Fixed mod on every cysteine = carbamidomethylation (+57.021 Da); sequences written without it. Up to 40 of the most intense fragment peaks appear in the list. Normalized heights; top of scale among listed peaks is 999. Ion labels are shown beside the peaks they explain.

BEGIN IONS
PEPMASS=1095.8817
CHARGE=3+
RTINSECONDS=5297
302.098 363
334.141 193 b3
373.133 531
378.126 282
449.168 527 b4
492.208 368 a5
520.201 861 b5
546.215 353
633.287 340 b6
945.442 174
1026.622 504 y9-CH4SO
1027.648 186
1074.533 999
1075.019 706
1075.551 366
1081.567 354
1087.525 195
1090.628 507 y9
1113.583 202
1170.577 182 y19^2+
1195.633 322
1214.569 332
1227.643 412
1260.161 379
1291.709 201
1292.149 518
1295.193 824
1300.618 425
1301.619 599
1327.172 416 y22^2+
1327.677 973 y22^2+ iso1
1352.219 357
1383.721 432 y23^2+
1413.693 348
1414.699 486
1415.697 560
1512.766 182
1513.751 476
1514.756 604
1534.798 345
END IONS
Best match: AFDDAIAELDNLREDTYKDSTLIM[+15.9949]QLLR
Assignment confidence: toss-up

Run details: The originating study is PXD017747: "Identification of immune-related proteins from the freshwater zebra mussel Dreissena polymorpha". The sample originates from Dreissena polymorpha. Digestion was done with trypsin. The instrument was Q Exactive HF.